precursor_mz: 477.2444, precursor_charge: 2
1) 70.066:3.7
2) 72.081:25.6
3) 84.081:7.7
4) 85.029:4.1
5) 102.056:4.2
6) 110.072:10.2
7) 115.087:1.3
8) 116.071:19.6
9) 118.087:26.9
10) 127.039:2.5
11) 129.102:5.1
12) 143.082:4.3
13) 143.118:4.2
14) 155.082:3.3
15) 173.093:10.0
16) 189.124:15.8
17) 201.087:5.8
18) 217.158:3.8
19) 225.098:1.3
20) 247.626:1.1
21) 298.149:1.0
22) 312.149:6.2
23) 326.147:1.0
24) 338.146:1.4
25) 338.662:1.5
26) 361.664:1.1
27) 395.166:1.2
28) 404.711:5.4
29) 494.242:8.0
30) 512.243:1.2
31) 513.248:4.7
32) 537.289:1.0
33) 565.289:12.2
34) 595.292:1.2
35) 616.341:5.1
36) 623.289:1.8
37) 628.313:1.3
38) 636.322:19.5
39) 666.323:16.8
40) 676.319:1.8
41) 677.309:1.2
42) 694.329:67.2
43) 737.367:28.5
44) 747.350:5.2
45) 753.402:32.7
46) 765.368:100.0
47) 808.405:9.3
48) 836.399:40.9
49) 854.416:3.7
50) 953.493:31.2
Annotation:
72.081	immonium V
102.056	immonium E
110.072	immonium H
115.087	int. AA-CO
118.087	y1
143.082	int. AA
173.093	a2
189.124	y2
201.087	b2
247.626	b4++
312.149	b5++
338.146	b3
338.662	b6-H2O++
494.242	b4
595.292	a5
616.341	y6
623.289	b5
676.319	b6-H2O
677.309	b6-NH3
694.329	b6
737.367	a7
747.350	b7-H2O
753.402	y7
765.368	b7
808.405	a8
836.399	b8
Assignment: AEHREAAAV
Estimated probability: 99%
Elemental formula: C39H64N14O14
Monoisotopic mass: 952.4726 Da
Matched intensity: 73%
Neutral mass: 952.474 Da
Order taken from the database: A1-E2

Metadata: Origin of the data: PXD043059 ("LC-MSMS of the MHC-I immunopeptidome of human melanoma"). organism=Homo sapiens. Measurement was carried out with no protease digestion. Spectra were acquired on orbitrap.